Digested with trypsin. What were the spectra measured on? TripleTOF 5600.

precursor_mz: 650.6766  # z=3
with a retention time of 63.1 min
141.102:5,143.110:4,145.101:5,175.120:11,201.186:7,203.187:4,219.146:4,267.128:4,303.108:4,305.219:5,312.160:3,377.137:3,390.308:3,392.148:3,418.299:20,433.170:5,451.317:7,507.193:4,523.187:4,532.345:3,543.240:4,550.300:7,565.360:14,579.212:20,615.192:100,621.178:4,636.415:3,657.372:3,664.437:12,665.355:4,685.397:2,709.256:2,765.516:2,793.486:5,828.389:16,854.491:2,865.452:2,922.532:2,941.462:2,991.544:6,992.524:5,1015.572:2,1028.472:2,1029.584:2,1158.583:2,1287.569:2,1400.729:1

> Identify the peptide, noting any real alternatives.
#1 (+304.21)-IFVEESIYDEFVR, near certain

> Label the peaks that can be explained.
175.120 y1; 390.308 a1; 392.148 int(DEF); 418.299 b1; 550.300 y4; 565.360 b2; 664.437 b3; 793.486 b4; 828.389 y6; 922.532 b5; 941.462 y7; 991.544 b6-H2O; 1400.729 b9

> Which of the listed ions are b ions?
b1, b2, b3, b4, b5 and b9.

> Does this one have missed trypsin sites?
Count: 0.

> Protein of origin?
Aldehyde dehydrogenase 1A1 (ALDH1A1, P00352), residues 309 to 321.

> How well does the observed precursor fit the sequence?
Taking 650.6769 as the calculated m/z, the error equals -0.5 ppm.